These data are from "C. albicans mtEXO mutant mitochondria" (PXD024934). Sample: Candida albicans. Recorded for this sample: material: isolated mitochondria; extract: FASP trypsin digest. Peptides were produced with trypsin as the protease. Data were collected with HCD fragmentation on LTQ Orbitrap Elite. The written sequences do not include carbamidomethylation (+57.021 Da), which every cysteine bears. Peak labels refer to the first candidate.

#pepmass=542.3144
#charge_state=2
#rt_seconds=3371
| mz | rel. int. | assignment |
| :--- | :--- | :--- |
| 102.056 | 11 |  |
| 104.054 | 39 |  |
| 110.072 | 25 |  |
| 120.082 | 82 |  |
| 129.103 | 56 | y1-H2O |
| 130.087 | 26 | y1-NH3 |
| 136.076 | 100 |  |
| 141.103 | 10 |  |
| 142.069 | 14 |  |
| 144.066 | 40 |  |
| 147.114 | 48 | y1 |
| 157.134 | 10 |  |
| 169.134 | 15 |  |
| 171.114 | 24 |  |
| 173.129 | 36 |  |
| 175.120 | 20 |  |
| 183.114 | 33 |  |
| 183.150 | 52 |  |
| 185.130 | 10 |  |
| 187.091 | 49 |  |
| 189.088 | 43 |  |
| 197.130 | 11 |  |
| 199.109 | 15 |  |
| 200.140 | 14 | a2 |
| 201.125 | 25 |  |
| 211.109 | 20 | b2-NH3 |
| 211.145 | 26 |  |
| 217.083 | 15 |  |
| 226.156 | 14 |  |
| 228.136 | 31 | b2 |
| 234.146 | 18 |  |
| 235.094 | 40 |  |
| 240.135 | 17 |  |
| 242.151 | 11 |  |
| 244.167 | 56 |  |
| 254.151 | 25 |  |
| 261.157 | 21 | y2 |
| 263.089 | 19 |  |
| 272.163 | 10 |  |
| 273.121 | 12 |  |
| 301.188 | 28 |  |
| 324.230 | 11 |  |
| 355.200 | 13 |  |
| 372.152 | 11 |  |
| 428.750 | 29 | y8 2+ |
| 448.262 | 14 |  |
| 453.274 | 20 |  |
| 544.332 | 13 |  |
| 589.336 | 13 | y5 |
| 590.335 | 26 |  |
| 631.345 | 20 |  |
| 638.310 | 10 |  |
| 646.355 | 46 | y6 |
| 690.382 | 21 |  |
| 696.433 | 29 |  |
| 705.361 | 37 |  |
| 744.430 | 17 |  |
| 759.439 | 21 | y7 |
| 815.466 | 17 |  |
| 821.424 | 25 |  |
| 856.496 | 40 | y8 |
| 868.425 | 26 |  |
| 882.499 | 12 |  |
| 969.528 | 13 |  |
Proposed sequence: INPLGNTLNK, 99%
Chemical formula: C47H82N14O15
Mass error: +5.4 ppm
Share of listed intensity explained: 22%
Residues whose order the peaks leave open: I1-N2, N6-L8
Probably co-isolated: DTYDAAFGPK, 2+, precursor 542.75. Ions: 217.083 [b2]; 244.167 [y2]; 301.188 [y3]; 590.335 [y6]; 705.361 [y7]; 868.425 [y8]